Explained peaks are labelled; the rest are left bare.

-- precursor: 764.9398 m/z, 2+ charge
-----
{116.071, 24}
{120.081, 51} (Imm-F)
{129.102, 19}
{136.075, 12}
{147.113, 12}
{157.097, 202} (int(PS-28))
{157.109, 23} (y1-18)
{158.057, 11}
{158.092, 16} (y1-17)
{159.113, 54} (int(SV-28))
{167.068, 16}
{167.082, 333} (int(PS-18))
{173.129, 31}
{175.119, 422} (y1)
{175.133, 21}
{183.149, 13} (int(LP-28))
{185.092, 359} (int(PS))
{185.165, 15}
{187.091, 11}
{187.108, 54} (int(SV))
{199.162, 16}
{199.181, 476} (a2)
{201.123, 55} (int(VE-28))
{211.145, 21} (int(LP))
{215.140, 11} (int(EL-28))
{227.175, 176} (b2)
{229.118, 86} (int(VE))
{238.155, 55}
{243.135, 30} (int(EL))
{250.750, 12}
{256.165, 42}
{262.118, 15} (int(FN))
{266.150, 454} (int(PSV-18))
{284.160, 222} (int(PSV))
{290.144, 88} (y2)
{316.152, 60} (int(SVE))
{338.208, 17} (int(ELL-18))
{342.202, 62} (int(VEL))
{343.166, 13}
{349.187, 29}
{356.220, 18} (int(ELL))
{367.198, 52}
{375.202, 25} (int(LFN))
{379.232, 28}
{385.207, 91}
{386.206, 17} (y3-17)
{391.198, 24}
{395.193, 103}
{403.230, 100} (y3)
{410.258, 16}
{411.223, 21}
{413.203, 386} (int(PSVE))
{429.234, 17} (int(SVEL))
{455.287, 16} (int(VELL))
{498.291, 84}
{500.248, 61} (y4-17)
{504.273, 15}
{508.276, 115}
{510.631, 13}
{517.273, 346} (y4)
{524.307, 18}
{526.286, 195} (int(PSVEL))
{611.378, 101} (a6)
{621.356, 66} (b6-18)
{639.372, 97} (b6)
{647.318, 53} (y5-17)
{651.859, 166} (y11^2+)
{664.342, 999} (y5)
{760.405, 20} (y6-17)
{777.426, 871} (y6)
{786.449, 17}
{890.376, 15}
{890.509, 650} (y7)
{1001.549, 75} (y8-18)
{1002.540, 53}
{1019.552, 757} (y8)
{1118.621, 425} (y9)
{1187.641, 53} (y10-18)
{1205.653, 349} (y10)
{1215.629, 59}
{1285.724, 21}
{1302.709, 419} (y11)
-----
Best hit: ILPSVELLFNLDR (0.99)
Calculated mass: 1527.8661 Da
Matched intensity: 90%
Protein: Growth/differentiation factor 9 (GDF9, O60383)
Location: 134-146
Order not fixed by the main ion series: none

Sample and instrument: Taxon: Homo sapiens. Fragmentation was carried out by HCD.